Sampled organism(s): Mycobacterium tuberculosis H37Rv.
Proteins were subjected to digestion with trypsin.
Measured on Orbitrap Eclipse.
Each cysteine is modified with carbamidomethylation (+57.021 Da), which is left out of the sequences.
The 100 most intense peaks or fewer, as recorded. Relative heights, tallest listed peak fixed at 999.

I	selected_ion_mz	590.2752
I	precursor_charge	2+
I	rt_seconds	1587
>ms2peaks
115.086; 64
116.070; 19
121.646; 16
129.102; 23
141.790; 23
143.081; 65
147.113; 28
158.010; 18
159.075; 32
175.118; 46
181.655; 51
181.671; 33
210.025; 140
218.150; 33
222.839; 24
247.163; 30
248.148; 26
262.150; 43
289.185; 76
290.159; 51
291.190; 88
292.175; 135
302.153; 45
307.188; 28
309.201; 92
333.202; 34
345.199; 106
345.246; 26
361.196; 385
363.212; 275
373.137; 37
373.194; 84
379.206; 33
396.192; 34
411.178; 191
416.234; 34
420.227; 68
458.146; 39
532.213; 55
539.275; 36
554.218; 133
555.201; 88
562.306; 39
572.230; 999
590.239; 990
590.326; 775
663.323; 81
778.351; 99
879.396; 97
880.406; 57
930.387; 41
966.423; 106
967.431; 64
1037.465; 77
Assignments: 175.118 -> y_1 +R, 262.150 -> y_2 +S, 663.323 -> y_5 +CQI, 778.351 -> y_6 +D, 879.396 -> y_7 +T, 966.423 -> y_8 +S, 1037.465 -> y_9 +A, 143.081 -> b_2 +AA, 115.086 -> a_2, 880.406 -> y_7+i, 967.431 -> y_8+i
Leading candidate: AAASTDCQISR (prob. 0.99)
Mods: only the fixed ones; Bonds covered: 7 of 10; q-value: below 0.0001; Order not shown by the fragments: C7-I9